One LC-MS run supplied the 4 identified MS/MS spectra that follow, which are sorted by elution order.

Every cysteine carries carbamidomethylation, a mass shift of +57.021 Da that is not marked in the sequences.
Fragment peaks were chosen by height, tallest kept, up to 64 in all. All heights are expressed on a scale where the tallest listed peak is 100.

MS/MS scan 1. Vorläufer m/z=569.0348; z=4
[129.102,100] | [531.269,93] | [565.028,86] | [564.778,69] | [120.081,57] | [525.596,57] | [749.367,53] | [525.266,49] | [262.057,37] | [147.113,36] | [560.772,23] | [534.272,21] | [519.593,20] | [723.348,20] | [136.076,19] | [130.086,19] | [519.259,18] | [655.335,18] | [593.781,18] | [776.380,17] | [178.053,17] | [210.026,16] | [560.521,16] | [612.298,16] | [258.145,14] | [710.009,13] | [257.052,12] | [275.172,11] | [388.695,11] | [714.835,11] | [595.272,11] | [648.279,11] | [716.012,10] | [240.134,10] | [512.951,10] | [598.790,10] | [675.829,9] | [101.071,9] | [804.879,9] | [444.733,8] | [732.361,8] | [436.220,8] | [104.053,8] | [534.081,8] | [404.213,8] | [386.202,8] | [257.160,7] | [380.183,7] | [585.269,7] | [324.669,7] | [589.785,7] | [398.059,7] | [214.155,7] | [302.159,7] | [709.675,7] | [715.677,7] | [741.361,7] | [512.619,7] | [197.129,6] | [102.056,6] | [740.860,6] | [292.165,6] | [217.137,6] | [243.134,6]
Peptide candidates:
* KEKDFQGMLEYKKEDEQK (99%)
Theoretical neutral mass: 2272.1045 Da | Share of listed intensity explained: 62% | Protein match: Unconventional myosin-Va (MYO5A, Q9Y4I1) | Observed mass: 2272.110 Da
Annotation: 101.071 imm(Q); 102.056 imm(E); 104.053 imm(M); 120.081 imm(F); 129.102 y1-H2O; 130.086 y1-NH3; 136.076 imm(Y); 147.113 y1; 240.134 b2-H2O; 243.134 int LE; 257.160 y2-H2O; 258.145 b2; 275.172 y2; 292.165 int YK; 302.159 y7+++; 324.669 b5++; 380.183 b6-NH3++; 386.202 y3-H2O; 388.695 b6++; 404.213 y3; 525.266 y8-H2O++; 534.272 y8++; 564.778 p-NH3++++; 565.028 p-NH3++++ M+1; 589.785 y9-H2O++; 595.272 b10-NH3++; 598.790 y9++; 648.279 y5; 655.335 y10++; 709.675 b17+++; 710.009 b17+++ M+1; 715.677 y17+++; 716.012 y17+++ M+1; 740.860 b12-NH3++; 741.361 b12-NH3++ M+1; 749.367 b12++; 776.380 b6; 804.879 y13-NH3++

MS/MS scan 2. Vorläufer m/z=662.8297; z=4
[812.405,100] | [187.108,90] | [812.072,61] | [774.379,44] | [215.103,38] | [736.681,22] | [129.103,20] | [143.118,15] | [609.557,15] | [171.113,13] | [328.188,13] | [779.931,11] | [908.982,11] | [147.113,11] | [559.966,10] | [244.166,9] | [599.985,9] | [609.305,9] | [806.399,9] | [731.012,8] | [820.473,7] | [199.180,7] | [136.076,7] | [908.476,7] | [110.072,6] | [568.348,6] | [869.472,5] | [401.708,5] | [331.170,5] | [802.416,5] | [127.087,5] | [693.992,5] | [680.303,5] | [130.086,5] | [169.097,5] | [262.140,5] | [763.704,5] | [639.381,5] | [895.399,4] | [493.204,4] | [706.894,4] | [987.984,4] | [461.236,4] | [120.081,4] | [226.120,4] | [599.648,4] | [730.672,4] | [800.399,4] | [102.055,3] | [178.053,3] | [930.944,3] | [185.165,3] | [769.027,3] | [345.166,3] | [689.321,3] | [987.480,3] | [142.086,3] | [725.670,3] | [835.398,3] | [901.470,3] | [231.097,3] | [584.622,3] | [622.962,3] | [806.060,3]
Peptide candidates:
* DVLLQVDDERRNAEQYKDQADK (90%)
Theoretical neutral mass: 2647.2838 Da | Share of listed intensity explained: 64% | Protein match: Myosin-9 (MYH9, P35579) | Observed mass: 2647.290 Da
Annotation: 102.055 imm(E); 129.103 y1-H2O; 130.086 y1-NH3; 136.076 imm(Y); 147.113 y1; 187.108 a2; 215.103 b2; 262.140 y2; 328.188 b3; 461.236 y4; 609.305 y20++++; 609.557 y20++++ M+1; 693.992 y17+++; 736.681 y18+++; 774.379 y19+++; 812.072 y20+++; 812.405 y20+++ M+1

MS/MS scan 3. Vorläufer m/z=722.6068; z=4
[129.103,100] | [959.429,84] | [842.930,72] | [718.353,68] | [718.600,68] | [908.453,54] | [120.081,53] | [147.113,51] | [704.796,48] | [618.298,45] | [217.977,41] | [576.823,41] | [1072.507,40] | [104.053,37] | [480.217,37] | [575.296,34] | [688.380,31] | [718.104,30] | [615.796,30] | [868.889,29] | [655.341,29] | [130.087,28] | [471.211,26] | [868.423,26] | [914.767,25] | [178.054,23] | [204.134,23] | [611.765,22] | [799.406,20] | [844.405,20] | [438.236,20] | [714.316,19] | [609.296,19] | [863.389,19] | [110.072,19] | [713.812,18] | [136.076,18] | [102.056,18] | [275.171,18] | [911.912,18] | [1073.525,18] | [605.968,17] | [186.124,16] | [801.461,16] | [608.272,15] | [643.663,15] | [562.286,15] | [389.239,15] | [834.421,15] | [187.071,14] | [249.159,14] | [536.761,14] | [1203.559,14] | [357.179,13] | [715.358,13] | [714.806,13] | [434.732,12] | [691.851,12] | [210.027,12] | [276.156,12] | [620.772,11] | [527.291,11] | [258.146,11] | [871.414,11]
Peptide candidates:
* QLRADMEDLMSSKDDVGKNVHELEK (99%)
Theoretical neutral mass: 2886.3852 Da | Share of listed intensity explained: 61% | Protein match: Myosin-10 (MYH10, P35580) | Observed mass: 2886.398 Da
Annotation: 102.056 imm(E); 104.053 imm(M); 110.072 imm(H); 129.103 y1-H2O; 130.087 y1-NH3; 147.113 y1; 186.124 int GK; 187.071 int AD; 258.146 y2-H2O; 276.156 y2; 389.239 y3; 434.732 y7++; 471.211 b8-H2O++; 480.217 b8++; 527.291 y9++; 536.761 b9++; 562.286 y15+++; 576.823 y10++; 605.968 y16+++; 643.663 y17+++; 655.341 y5; 691.851 y12++; 715.358 b6; 718.104 p-H2O++++; 718.353 p-NH3++++; 718.600 p-NH3++++ M+1; 799.406 y14++; 834.421 y15-NH3++; 842.930 y15++; 844.405 b7; 871.414 b23+++; 908.453 y16++; 959.429 b8; 1072.507 b9; 1203.559 b10

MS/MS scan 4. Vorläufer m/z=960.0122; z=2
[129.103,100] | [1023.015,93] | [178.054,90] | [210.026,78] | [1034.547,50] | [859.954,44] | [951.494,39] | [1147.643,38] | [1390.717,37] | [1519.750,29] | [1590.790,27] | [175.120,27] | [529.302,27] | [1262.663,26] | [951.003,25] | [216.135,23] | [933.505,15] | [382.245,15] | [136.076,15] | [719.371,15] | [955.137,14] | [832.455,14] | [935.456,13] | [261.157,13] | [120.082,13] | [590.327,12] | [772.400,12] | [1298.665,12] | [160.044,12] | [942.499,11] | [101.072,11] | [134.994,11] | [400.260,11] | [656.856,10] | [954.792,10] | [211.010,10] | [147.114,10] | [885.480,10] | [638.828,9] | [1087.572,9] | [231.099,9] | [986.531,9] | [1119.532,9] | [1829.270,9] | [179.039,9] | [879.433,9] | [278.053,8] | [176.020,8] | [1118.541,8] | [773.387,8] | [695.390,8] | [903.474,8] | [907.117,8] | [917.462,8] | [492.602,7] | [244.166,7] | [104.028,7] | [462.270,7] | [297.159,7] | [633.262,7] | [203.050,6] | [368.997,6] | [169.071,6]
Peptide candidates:
* LSKAEQDITTLEQSISR (99%)
Theoretical neutral mass: 1918.0007 Da | Share of listed intensity explained: 44% | Protein match: Leucine-rich repeat flightless-interacting protein 2 (LRRFIP2, Q9Y608) | Observed mass: 1918.010 Da
Annotation: 101.072 imm(Q); 175.120 y1; 216.135 int SK; 382.245 b4-H2O; 400.260 b4; 462.270 y4; 529.302 b5; 590.327 y5; 719.371 y6; 772.400 b7; 832.455 y7; 859.954 y15++; 885.480 b8; 903.474 y16++; 933.505 y8; 951.003 p-H2O++; 951.494 p-NH3++; 986.531 b9; 1034.547 y9; 1087.572 b10; 1147.643 y10; 1262.663 y11; 1390.717 y12; 1519.750 y13; 1590.790 y14

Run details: Organism of origin: Homo sapiens. The study maps the p130Cas interactome in human umbilical vein endothelial cells and how it changes over time after VEGF stimulation. Cells overexpressing wild-type p130Cas or a non-phosphorylatable 15F mutant were stimulated with VEGF for 0, 10, 30 or 60 min, and p130Cas immunoprecipitates were analysed by label-free LC-MS/MS. Isotype-matched IgG control immunoprecipitates served as background controls, with three biological replicates each in technical duplicate. The sample: strain: HUVEC; material: endothelial cell lysate immunoprecipitate; treatment: untreated; time: 0 min; method: nanoLC-MS/MS Q Exactive, label-free DDA. Peptides were produced with trypsin as the protease. Ion dissociation was performed by HCD.